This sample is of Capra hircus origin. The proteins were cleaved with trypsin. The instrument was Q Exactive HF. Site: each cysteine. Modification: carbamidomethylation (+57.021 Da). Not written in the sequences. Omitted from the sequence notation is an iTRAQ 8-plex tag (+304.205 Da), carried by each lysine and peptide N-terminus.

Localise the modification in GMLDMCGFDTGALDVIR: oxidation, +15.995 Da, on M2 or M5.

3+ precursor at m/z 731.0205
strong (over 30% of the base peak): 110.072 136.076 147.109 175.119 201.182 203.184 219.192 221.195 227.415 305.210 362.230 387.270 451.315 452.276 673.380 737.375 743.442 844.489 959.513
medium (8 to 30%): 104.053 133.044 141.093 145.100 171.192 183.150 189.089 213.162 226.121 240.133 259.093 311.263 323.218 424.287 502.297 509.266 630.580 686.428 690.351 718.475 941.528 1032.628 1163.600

On the basis of b2 at 509.266 and b4 at 737.375, the site that fits is M2, not M5. The site turns out to be M2: GM[Oxidation]LDMCGFDTGALDVIR.

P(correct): 99%
Fragment matches: 737.375: b4, 673.380: b4-64, 175.119: y1, 844.489: y8, 959.513: y9, 305.210: intact tag, 743.442: y7, 362.230: b1, 387.270: y3, 133.044: imm C(cam), 509.266: b2, 104.053: imm M, 1163.600: y11, 502.297: y4, 686.428: y6